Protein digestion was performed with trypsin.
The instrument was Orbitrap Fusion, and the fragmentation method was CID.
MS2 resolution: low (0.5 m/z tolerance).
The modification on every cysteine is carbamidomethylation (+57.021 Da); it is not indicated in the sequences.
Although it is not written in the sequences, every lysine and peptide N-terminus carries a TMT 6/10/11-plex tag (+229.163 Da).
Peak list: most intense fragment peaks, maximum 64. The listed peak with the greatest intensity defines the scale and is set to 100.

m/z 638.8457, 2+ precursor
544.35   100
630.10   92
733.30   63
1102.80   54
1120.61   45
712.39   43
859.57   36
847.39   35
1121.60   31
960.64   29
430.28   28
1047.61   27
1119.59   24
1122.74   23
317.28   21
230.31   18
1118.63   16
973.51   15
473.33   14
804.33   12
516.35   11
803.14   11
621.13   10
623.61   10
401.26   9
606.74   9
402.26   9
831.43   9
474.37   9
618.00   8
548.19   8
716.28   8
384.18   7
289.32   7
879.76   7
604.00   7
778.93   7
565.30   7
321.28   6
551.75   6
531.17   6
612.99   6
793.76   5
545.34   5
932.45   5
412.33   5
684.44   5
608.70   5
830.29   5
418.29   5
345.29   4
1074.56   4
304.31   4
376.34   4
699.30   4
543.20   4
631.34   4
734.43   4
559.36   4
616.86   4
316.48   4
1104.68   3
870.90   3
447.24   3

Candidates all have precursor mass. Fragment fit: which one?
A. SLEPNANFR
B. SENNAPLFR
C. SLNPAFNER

C, SLNPAFNER. In terms of matched b and y ions, the counts are 7 for A, 4 for B and 13 for C.

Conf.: 99%
Peak identities:
| m/z | ion |
|---|---|
| 289.32 | a1 |
| 304.31 | y2 |
| 317.28 | b1 |
| 401.26 | y3-NH3 |
| 412.33 | b2-H2O |
| 418.29 | y3 |
| 430.28 | b2 |
| 516.35 | a3 |
| 544.35 | b3 |
| 545.34 | b3 M+1 |
| 548.19 | y4-NH3 |
| 565.30 | y4 |
| 630.10 | precursor-H2O++ |
| 684.44 | a5 |
| 712.39 | b5 |
| 716.28 | y6-NH3 |
| 733.30 | y6 |
| 734.43 | y6 M+1 |
| 830.29 | y7-NH3 |
| 831.43 | a6 |
| 847.39 | y7 |
| 859.57 | b6 |
| 960.64 | y8 |
| 973.51 | b7 |
| 1074.56 | a8 |
| 1102.80 | b8 |